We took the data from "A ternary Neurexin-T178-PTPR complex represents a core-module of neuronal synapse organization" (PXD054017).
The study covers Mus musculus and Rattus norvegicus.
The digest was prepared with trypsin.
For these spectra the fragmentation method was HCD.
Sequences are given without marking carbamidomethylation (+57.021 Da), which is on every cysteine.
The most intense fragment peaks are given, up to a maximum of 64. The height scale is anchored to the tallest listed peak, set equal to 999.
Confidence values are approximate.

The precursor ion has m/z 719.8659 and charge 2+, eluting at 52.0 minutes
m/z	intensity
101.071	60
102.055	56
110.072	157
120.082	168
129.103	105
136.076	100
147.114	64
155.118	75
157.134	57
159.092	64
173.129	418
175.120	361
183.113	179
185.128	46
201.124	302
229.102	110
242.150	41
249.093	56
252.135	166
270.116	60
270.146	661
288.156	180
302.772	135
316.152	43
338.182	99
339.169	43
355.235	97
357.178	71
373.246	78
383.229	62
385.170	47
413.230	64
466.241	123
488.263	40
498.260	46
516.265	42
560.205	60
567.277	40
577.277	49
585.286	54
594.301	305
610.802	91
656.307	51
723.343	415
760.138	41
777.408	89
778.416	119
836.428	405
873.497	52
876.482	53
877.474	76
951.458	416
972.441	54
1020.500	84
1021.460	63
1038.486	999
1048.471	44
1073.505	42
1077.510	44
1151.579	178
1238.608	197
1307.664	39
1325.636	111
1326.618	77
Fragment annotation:
175.120,y1+
338.182,y2+
466.241,y3+
594.301,y4+
723.343,y5+
836.428,y6+
951.458,y7+
1038.486,y8+
1151.579,y9+
1238.608,y10+
1325.636,y11+
201.124,b2+
288.156,b3+
577.277,y4-NH3+
1021.460,y8-NH3+
567.277,y9-H2O++
610.802,y10-H2O++
183.113,b2-H2O+
270.146,b3-H2O+
383.229,b4-H2O+
585.286,b6-H2O+
173.129,a2+
316.152,internal LSD
101.071,immonium Q
102.055,immonium E
136.076,immonium Y
Matches:
- LSSLSDLEQQYR (99%)
Calculated monoisotopic mass: 1437.7100 Da
Mass error: +5.1 ppm
Bonds covered: 11 of 11
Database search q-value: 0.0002
Neutral mass: 1437.717 Da
Residues whose order the peaks leave open: none